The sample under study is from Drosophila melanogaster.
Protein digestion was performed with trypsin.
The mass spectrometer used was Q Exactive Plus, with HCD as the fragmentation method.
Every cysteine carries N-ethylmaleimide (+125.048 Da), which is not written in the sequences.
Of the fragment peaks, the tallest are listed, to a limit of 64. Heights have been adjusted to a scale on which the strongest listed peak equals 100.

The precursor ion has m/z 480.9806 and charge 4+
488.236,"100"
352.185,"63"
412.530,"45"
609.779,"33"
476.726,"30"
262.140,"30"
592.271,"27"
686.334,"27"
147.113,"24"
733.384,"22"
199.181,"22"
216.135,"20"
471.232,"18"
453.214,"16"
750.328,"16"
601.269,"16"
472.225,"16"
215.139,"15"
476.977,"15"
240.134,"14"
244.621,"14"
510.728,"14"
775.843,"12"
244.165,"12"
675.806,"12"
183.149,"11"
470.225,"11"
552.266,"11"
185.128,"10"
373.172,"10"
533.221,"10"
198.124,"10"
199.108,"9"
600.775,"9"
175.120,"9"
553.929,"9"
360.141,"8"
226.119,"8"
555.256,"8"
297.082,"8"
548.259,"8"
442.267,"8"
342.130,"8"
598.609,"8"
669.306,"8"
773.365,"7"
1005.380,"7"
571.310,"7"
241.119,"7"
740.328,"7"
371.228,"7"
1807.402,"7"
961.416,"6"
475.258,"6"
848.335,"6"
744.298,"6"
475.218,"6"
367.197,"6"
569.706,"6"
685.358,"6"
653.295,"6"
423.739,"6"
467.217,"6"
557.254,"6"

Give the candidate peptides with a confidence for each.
{"KELAEDSKDSDSKPEDK": "99%"}

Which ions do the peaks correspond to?
| m/z | ion |
|---|---|
| 147.11 | y1 |
| 185.13 | internal LA |
| 198.12 | internal SK-H2O |
| 216.14 | internal SK |
| 240.13 | b2-H2O |
| 241.12 | b2-NH3 |
| 244.62 | y4++ |
| 262.14 | y2 |
| 342.13 | internal PED |
| 352.19 | y6++ |
| 371.23 | b3 |
| 373.17 | y3-H2O |
| 412.53 | y11+++ |
| 442.27 | b4 |
| 453.21 | y8++ |
| 470.23 | y4-H2O |
| 476.73 | precursor-NH3++++ |
| 476.98 | precursor-NH3++++ M+1 |
| 488.24 | y4 |
| 510.73 | y9++ |
| 552.27 | b10++ |
| 553.93 | b15+++ |
| 555.26 | y15+++ |
| 571.31 | b5 |
| 592.27 | b16+++ |
| 600.78 | b11-H2O++ |
| 601.27 | b11-NH3++ |
| 609.78 | b11++ |
| 653.30 | b12++ |
| 669.31 | b6-NH3 |
| 675.81 | y12++ |
| 685.36 | y6-H2O |
| 686.33 | b6 |
| 740.33 | y13++ |
| 773.37 | b7 |
| 775.84 | y14++ |

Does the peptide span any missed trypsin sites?
2; cleavage was missed after K1 and K8.

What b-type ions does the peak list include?
b3, b4, b5, b6, b7, b10, b11, b12, b15 and b16.

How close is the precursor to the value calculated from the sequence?
Calculated m/z: 480.9813; error: -1.4 ppm.